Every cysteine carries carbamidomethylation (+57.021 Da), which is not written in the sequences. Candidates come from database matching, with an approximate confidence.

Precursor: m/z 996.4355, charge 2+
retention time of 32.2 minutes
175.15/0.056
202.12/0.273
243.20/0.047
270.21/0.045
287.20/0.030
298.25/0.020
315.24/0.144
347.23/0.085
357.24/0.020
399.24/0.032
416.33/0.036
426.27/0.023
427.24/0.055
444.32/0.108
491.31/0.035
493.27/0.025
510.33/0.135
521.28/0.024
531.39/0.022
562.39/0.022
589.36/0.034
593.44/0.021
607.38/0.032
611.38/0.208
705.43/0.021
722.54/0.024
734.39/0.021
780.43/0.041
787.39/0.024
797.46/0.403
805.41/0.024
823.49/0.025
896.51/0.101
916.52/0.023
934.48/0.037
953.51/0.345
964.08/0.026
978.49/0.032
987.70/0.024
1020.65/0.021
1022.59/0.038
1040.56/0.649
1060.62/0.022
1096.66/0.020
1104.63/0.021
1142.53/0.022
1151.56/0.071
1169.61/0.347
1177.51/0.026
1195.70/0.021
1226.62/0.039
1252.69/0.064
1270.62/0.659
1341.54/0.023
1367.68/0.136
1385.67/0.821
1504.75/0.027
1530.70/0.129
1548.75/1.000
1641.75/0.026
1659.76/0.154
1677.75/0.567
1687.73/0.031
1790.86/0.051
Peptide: SNIEYDTESGVWTYGDR (0.99)
Modified residues: none
Calculated mass: 1990.8545 Da
Error: +1.0 ppm
Matched intensity: 91%
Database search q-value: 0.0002
Measured neutral mass: 1990.856 Da
Assignments:
175.15,y(1)+
202.12,b(2)+
287.20,a(3)+
298.25,b(3)-NH3+
315.24,b(3)+
347.23,y(3)+
416.33,a(4)+
426.27,b(4)-H2O+
427.24,b(4)-NH3+
444.32,b(4)+
493.27,y(4)-NH3+
510.33,y(4)+
589.36,b(5)-H2O+
593.44,y(5)-H2O+
607.38,b(5)+
611.38,y(5)+
705.43,b(6)-NH3+
780.43,y(6)-NH3+
797.46,y(6)+
805.41,b(7)-H2O+
823.49,b(7)+
896.51,y(7)+
934.48,b(8)-H2O+
953.51,y(8)+
987.70,precursor-H2O++
1040.56,y(9)+
1096.66,b(10)+
1151.56,y(10)-H2O+
1169.61,y(10)+
1177.51,b(11)-H2O+
1195.70,b(11)+
1252.69,y(11)-H2O+
1270.62,y(11)+
1367.68,y(12)-H2O+
1385.67,y(12)+
1530.70,y(13)-H2O+
1548.75,y(13)+
1659.76,y(14)-H2O+
1677.75,y(14)+
1790.86,y(15)+

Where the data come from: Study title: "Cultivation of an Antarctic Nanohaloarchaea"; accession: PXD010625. Peptides were produced with trypsin as the protease. Analysis was carried out on Orbitrap Fusion Lumos. The fragment scans are low resolution (about ±0.5 m/z).